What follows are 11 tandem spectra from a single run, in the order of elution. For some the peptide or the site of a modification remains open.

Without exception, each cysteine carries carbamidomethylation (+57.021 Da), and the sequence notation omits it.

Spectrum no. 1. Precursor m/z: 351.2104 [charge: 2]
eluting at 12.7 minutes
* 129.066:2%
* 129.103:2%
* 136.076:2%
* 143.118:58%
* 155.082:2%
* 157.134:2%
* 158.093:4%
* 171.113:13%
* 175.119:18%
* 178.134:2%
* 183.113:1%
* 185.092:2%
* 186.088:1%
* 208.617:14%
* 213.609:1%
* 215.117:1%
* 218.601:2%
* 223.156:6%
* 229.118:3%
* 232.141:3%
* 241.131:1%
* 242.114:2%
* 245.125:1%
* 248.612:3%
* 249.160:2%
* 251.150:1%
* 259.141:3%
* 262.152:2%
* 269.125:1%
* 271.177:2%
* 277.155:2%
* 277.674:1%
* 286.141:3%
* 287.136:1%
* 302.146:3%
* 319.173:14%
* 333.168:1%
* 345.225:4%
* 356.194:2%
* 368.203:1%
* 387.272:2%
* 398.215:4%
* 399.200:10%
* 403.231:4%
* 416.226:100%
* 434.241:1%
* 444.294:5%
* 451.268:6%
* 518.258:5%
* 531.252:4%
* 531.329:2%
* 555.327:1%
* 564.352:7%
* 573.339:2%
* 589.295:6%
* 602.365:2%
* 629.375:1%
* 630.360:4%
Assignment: AGQVLGR picked at isotope +1
Confidence in the match: 0.90
Chemical formula: C29H53N11O9
Ion assignments: y1 = 175.119 | y2 = 232.141 | y3 = 345.225 | y4 = 444.294 | y6 = 629.375 | b2 = 129.066 | b4 = 356.194 | y1-17 = 158.093 | y2-17 = 215.117 | y5-17 = 555.327 | b5-18 = 451.268

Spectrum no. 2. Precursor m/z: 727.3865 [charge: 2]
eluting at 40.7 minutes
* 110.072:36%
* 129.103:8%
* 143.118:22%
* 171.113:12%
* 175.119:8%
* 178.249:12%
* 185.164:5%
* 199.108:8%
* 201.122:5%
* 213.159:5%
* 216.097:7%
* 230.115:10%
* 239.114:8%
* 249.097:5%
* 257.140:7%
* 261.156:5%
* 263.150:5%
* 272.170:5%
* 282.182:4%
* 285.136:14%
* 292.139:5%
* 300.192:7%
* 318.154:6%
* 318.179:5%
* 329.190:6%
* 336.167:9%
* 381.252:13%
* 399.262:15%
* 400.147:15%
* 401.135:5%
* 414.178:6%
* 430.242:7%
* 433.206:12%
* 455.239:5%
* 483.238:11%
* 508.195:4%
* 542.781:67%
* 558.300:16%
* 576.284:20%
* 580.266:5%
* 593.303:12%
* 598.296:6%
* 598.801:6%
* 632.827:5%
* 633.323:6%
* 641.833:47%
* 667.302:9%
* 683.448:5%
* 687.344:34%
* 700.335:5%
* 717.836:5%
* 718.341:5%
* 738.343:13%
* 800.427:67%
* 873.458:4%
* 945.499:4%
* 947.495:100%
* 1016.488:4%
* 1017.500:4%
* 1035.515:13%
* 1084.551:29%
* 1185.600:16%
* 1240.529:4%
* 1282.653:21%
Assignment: GIPTHFIEQTGPR picked at isotope +1
Confidence in the match: 0.99
Chemical formula: C65H101N19O19
Ion assignments: y1 = 175.119 | y2 = 272.170 | y3 = 329.190 | y4 = 430.242 | y5 = 558.300 | y6 = 687.344 | y7 = 800.427 | y8 = 947.495 | y9 = 1084.551 | y9^2 = 542.781 | y10 = 1185.600 | y10^2 = 593.303 | y11 = 1282.653 | y11^2 = 641.833 | b2 = 171.113 | y11-18^2 = 632.827 | y11-17^2 = 633.323 | a2 = 143.118 | int. PT = 199.108 | int. QT = 230.115 | int. TH = 239.114 | int. HF-28 = 257.140 | int. HF = 285.136 | int. PTH-18 = 318.154 | int. PTH = 336.167 | int. PTHF = 483.238 | H immonium = 110.072

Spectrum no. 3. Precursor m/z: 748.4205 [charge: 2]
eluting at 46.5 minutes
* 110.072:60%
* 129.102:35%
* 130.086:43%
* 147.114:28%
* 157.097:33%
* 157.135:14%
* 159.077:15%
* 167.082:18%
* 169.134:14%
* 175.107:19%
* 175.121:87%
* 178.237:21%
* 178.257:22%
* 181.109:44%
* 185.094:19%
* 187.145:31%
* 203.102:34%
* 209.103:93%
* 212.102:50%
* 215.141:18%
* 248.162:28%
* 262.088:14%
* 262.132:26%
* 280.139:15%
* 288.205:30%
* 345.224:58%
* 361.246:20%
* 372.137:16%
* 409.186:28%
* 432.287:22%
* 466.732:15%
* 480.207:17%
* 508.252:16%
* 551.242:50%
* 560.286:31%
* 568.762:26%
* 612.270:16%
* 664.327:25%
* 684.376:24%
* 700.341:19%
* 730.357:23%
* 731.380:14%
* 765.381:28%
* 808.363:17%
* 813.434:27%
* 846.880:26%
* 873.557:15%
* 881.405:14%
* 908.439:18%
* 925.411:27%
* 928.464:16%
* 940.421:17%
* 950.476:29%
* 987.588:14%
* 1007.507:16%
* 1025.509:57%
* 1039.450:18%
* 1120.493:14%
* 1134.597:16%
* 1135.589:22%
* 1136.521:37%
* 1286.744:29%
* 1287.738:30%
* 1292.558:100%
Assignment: HAAEVNGLTGIALTK picked at isotope +1
Confidence in the match: 0.99
Chemical formula: C65H111N19O21
Ion assignments: y1 = 147.114 | y2 = 248.162 | y3 = 361.246 | y4 = 432.287 | y10 = 987.588 | y13 = 1286.744 | b2 = 209.103 | b3 = 280.139 | b4 = 409.186 | b5 = 508.252 | b10 = 950.476 | b12 = 1134.597 | y1-18 = 129.102 | y1-17 = 130.086 | b3-18 = 262.132 | b10-18^2 = 466.732 | a2 = 181.109 | H immonium = 110.072 | y13 13C = 1287.738

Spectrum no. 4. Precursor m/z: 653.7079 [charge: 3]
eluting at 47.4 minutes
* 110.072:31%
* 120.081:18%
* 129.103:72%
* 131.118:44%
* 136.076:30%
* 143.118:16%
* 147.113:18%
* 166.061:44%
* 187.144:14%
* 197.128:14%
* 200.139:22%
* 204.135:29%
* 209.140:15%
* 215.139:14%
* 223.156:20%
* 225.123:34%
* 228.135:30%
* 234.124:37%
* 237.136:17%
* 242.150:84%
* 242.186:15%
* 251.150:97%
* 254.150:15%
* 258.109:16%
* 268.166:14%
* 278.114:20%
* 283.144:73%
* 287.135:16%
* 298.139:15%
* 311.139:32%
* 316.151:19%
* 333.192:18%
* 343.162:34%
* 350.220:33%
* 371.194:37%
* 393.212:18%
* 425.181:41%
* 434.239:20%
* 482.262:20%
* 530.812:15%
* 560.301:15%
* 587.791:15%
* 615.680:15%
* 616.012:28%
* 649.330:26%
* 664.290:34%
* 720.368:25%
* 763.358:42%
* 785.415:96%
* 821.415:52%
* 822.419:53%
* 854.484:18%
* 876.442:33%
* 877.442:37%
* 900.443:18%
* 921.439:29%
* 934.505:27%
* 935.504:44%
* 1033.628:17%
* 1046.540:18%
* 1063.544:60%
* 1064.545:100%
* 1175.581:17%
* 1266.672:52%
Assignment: IHVTLKPGVLDPQGEAVGK picked at isotope +1
Confidence in the match: 0.90
Chemical formula: C88H148N24O26
Ion assignments: y1 = 147.113 | y2 = 204.135 | y6 = 560.301 | y8 = 785.415 | y8^2 = 393.212 | y9 = 900.443 | y13 = 1266.672 | y17^2 = 854.484 | y18^3 = 615.680 | b2 = 251.150 | b3 = 350.220 | y1-18 = 129.103 | a2 = 223.156 | int. AVG = 228.135 | int. PGV = 254.150 | int. GEA = 258.109 | int. PGVLD = 482.262 | H immonium = 110.072 | y18^3 13C = 616.012

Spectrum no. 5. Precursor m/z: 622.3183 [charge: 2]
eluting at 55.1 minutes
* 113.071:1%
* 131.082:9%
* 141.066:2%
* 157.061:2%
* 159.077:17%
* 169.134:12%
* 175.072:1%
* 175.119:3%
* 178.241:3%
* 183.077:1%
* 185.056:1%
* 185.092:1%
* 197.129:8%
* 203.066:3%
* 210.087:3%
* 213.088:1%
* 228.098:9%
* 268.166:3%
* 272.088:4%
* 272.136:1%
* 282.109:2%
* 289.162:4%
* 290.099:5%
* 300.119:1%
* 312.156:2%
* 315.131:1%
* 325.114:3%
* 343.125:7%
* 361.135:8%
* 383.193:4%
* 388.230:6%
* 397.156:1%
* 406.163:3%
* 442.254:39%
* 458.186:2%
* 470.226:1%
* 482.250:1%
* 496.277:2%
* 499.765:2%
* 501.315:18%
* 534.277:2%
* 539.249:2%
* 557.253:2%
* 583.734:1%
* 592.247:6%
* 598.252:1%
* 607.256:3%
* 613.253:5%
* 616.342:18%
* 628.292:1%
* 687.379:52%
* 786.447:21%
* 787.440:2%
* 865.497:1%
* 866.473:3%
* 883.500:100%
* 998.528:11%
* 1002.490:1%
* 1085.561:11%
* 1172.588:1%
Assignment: ASSDPVADLVNR
Confidence in the match: 0.99
Chemical formula: C51H86N16O20
Error: +1.3 ppm
Peptide ends: one end was not made by the enzyme
Ion assignments: y1 = 175.119 | y2 = 289.162 | y3 = 388.230 | y4 = 501.315 | y5 = 616.342 | y6 = 687.379 | y7 = 786.447 | y8 = 883.500 | y8^2 = 442.254 | y9 = 998.528 | y9^2 = 499.765 | y10 = 1085.561 | y11 = 1172.588 | b2 = 159.077 | b4 = 361.135 | b5 = 458.186 | b6 = 557.253 | b7 = 628.292 | y2-17 = 272.136 | y8-18 = 865.497 | y8-17 = 866.473 | y10-18^2 = 534.277 | b2-18 = 141.066 | b3-18 = 228.098 | b4-18 = 343.125 | b6-18 = 539.249 | a2 = 131.082 | int. SS-18 = 157.061 | int. PV-28 = 169.134 | int. SS = 175.072 | int. SD-18 = 185.056 | int. DP-28 = 185.092 | int. PV = 197.129 | int. SD = 203.066 | int. DP = 213.088 | int. PVA = 268.166 | int. SSD-18 = 272.088 | int. SDP-18 = 282.109 | int. SSD = 290.099 | int. SDP = 300.119 | int. DPV = 312.156 | int. DPVA = 383.193 | int. PVADL = 496.277

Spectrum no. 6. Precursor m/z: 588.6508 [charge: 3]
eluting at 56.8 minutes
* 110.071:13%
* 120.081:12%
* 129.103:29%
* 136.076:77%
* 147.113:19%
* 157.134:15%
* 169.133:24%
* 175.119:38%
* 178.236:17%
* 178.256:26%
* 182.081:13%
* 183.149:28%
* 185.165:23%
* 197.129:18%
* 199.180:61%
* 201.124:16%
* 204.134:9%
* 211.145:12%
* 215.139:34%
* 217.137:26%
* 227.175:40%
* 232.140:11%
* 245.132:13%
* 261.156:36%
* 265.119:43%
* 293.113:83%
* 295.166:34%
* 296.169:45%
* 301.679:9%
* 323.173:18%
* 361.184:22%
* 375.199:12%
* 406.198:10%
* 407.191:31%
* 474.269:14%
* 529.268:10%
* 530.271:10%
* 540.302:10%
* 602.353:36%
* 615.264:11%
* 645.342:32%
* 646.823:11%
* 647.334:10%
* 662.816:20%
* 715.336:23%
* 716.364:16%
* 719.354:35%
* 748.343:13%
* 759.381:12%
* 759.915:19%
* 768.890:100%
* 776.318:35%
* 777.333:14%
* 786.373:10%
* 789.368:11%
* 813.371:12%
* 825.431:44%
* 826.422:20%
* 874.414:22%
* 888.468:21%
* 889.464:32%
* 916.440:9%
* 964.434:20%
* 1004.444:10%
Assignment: ELYIKDDGINPTGSLK picked at isotope +1
Confidence in the match: 0.30
Other possibilities: other, 0.70
Ion assignments: y1 = 147.113 | y6 = 602.353 | y6^2 = 301.679 | b3 = 406.198 | y1-18 = 129.103 | b8-18 = 916.440 | a2 = 215.139 | Y immonium = 136.076

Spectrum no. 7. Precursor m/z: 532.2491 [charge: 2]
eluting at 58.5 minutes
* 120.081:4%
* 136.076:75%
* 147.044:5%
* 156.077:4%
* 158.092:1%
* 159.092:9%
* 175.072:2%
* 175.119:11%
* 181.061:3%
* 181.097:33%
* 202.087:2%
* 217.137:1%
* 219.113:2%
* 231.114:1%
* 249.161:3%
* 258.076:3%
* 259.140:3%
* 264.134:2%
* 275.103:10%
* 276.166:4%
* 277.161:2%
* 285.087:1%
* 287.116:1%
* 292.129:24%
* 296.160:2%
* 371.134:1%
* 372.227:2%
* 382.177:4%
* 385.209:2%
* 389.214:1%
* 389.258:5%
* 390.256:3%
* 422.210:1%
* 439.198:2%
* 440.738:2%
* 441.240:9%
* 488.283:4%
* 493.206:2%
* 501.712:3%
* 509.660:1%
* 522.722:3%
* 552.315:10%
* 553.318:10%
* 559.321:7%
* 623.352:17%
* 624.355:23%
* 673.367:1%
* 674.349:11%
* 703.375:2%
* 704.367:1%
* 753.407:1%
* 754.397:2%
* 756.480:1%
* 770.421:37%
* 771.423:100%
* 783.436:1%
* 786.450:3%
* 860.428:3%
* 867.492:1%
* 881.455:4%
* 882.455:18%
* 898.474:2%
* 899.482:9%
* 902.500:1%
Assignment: DSWDAVVDR picked at isotope +1
Confidence in the match: 0.90
Chemical formula: C45H67N13O17
Ion assignments: y1 = 175.119 | y3 = 389.214 | y4 = 488.283 | y5 = 559.321 | y6 = 674.349 | y7 = 860.428 | y1-17 = 158.092 | b3-18 = 371.134 | a2 = 175.072 | W immonium = 159.092

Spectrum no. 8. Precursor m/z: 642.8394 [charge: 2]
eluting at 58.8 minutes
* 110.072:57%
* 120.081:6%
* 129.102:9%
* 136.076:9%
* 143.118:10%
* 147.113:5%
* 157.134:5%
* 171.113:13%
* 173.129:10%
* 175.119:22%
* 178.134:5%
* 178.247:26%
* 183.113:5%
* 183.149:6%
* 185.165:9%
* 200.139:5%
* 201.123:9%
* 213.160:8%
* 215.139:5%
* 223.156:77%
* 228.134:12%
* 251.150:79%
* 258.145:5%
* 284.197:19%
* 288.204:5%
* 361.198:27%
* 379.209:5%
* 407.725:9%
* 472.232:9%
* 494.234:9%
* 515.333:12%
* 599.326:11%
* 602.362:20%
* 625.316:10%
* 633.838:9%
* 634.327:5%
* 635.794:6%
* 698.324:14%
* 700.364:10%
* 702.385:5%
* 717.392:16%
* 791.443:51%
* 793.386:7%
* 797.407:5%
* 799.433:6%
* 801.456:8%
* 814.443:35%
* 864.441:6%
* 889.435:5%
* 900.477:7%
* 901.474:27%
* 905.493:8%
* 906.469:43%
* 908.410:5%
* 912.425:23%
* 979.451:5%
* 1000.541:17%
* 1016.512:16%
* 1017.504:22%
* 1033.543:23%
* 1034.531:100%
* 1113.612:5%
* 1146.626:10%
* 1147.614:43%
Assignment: HLQN[+0.9840]FELNLR
Confidence in the match: 0.99
Chemical formula: C57H89N17O17
Error: +1.6 ppm
Ion assignments: y1 = 175.119 | y2 = 288.204 | y4 = 515.333 | y6 = 791.443 | y7 = 906.469 | y8 = 1034.531 | y9 = 1147.614 | b2 = 251.150 | b3 = 379.209 | b4 = 494.234 | y7-17 = 889.435 | y8-18 = 1016.512 | y8-17 = 1017.504 | b3-18 = 361.198 | a2 = 223.156 | parent-18^2 = 633.838 | parent-17^2 = 634.327 | int. LN-28 = 200.139 | int. LN = 228.134 | H immonium = 110.072 | F immonium = 120.081

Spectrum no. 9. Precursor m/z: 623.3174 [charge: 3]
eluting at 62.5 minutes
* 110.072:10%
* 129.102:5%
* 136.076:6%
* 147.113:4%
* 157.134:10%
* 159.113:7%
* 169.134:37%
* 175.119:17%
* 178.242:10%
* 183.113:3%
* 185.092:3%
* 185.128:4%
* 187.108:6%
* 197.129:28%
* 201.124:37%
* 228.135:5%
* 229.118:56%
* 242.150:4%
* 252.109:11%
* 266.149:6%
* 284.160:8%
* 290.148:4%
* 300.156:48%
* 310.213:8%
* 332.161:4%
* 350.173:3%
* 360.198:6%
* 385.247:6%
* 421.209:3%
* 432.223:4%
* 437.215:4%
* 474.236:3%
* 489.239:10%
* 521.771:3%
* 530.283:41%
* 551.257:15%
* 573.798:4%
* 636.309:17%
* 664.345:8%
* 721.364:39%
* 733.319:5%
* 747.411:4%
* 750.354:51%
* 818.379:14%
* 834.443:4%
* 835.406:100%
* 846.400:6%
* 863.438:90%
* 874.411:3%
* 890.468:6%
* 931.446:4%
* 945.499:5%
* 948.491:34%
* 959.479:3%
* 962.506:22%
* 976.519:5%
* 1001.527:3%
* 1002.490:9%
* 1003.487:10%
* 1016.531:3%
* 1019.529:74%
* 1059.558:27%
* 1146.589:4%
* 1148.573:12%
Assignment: not identified

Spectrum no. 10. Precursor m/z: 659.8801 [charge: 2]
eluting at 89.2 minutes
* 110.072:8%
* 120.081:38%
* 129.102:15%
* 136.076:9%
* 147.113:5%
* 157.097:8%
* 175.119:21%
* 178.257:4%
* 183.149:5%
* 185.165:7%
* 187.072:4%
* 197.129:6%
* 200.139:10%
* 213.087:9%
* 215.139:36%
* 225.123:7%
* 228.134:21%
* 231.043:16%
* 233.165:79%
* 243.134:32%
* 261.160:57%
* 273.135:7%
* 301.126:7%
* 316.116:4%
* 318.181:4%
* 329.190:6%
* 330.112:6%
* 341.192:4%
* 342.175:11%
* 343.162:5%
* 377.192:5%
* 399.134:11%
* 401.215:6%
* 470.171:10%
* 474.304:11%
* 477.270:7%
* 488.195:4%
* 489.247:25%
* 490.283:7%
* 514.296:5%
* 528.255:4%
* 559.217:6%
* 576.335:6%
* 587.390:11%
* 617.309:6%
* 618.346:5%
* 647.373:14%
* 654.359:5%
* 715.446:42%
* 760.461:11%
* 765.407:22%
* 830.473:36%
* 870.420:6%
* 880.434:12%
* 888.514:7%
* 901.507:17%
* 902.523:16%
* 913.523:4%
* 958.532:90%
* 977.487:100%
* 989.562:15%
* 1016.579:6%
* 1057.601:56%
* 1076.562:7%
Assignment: FLVGADGALSLVR picked at isotope +1
Confidence in the match: 0.99
Chemical formula: C60H100N16O17
Ion assignments: y1 = 175.119 | y4 = 474.304 | y5 = 587.390 | y7 = 715.446 | y8 = 830.473 | y9 = 901.507 | y10 = 958.532 | y11 = 1057.601 | b2 = 261.160 | a2 = 233.165 | int. VG-28 = 129.102 | int. VG = 157.097 | int. AD = 187.072 | int. VGA = 228.134 | int. VGAD = 343.162 | F immonium = 120.081

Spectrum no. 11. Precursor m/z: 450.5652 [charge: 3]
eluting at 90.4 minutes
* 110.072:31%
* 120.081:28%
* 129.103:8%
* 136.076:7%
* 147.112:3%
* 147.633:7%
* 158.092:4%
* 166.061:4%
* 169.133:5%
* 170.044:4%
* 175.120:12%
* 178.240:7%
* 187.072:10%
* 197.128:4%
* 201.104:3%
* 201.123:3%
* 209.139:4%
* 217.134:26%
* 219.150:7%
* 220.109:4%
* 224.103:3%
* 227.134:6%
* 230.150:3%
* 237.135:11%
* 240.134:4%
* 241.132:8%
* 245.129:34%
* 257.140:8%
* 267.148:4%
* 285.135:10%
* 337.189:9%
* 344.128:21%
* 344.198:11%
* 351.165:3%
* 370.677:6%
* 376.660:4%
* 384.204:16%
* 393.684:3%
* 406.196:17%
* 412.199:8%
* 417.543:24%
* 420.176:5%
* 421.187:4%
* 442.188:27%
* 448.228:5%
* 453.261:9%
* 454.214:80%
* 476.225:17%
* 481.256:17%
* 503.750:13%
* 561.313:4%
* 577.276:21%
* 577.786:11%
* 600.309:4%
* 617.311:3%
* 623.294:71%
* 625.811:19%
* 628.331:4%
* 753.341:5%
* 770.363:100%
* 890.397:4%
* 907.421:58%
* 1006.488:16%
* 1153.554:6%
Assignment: VPFVHFFD[-18.0106]GFR
Confidence in the match: 0.85
Other possibilities: other, 0.15
Chemical formula: C69H88N16O13
Error: +1.5 ppm
Ion assignments: y1 = 175.120 | y4 = 476.225 | y5 = 623.294 | y6 = 770.363 | y7 = 907.421 | y7^2 = 454.214 | y8 = 1006.488 | y8^2 = 503.750 | y9 = 1153.554 | y9^2 = 577.276 | y10^2 = 625.811 | y10^3 = 417.543 | b2 = 197.128 | b3 = 344.198 | y1-17 = 158.092 | y6-17 = 753.341 | y7-17 = 890.397 | a2 = 169.133 | int. VH-28 = 209.139 | int. PF-28 = 217.134 | int. VH = 237.135 | int. PF = 245.129 | int. HF-28 = 257.140 | int. HF = 285.135 | int. FVH = 384.204 | int. PFVH = 481.256 | H immonium = 110.072 | F immonium = 120.081

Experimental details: The sample originates from Moorella thermoacetica ATCC 39073. The sample: strain: ATCC 39073. Peptides were produced with trypsin as the protease. Acquisition details: instrument Orbitrap Fusion Lumos, fragmentation HCD.